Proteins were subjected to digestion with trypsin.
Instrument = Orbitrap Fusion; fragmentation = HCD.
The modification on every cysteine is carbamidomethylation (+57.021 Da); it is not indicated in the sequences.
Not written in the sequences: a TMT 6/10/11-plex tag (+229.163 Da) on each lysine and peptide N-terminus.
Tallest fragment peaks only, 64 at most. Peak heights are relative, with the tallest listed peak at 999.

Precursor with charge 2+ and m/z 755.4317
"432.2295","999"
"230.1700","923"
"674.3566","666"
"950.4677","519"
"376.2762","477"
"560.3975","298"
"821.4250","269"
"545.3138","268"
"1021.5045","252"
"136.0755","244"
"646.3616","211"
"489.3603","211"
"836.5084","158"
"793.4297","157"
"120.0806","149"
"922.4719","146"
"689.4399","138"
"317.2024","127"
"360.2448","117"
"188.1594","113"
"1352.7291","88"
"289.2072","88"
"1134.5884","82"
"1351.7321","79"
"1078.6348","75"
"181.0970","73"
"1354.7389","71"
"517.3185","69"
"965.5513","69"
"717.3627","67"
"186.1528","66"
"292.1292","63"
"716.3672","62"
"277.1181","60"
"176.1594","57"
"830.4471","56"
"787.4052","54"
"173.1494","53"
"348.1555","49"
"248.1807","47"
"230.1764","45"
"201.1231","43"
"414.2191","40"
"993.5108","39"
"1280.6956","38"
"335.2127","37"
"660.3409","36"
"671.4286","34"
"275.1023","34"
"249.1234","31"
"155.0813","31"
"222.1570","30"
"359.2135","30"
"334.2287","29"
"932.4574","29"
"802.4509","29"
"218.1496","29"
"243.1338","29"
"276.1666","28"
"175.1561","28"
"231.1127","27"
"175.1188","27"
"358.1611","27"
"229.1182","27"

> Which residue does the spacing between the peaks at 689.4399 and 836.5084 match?
The spacing comes out at 147.0685. That corresponds to phenylalanine (F), residue mass 147.0684.

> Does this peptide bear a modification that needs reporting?
No, none to report.

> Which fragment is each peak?
- 376.2762: y1 +K
- 489.3603: y2 +L
- 560.3975: y3 +A
- 689.4399: y4 +E
- 836.5084: y5 +F
- 965.5513: y6 +E
- 1078.6348: y7 +L
- 317.2024: b1 +S
- 432.2295: b2 +D
- 545.3138: b3 +L
- 674.3566: b4 +E
- 821.4250: b5 +F
- 950.4677: b6 +E
- 1021.5045: b7 +A
- 1134.5884: b8 +L
- 671.4286: y4-H2O
- 414.2191: b2-H2O
- 932.4574: b6-H2O
- 289.2072: a1
- 517.3185: a3
- 646.3616: a4
- 793.4297: a5
- 922.4719: a6
- 993.5108: a7
- 201.1231: internal DL-CO
- 229.1182: internal DL
- 243.1338: internal LE
- 249.1234: internal EF-CO
- 277.1181: internal EF
- 348.1555: internal FEA
- 358.1611: internal DLE
- 120.0806: immonium F
- 230.1700: tag ion

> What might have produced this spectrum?
SDLEFEALK
Reliability: 0.99

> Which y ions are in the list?
y1, y2, y3, y4, y5, y6 and y7.

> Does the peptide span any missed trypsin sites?
None present.